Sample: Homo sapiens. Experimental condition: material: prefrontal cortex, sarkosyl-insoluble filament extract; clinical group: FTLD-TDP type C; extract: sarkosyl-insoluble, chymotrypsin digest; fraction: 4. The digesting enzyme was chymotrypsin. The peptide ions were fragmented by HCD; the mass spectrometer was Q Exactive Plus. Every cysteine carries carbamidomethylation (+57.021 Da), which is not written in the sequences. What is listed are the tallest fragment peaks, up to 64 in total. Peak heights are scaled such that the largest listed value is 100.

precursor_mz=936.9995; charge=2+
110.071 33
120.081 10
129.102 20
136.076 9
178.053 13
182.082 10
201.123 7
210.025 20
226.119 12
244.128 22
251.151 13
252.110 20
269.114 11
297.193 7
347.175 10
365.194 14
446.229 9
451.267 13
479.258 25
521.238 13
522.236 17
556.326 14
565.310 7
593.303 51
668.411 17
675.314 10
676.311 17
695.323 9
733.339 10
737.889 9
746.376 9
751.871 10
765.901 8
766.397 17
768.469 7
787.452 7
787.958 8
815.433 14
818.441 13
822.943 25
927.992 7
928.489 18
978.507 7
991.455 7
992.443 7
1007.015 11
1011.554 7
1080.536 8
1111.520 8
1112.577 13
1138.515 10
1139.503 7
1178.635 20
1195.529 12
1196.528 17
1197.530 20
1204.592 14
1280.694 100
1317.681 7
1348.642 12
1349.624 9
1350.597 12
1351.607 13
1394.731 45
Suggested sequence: IDIHNPATNEVIGRVPQ
How sure: 99%
Runners-up: nothing close
PTMs: none; Calculated monoisotopic mass: 1871.9854 Da; Intensity explained: 52%; Organism: Homo sapiens; Neutral mass: 1871.984 Da; Termini: one end was not made by the enzyme
Fragment ions:
- 244.128: y2+
- 556.326: y5+
- 768.469: y7+
- 1011.554: y9+
- 1280.694: y12+
- 1394.731: y13+
- 766.397: y14++
- 822.943: y15++
- 479.258: b4+
- 593.303: b5+
- 1204.592: b11+
- 1317.681: b12+
- 765.901: b14++
- 815.433: b15++
- 226.119: y2-H2O+
- 201.123: a2+
- 451.267: a4+
- 565.310: a5+
- 927.992: prec-H2O++
- 928.489: prec-NH3++
- 251.151: internal IH
- 252.110: internal HN
- 365.194: internal IHN
- 110.071: H immonium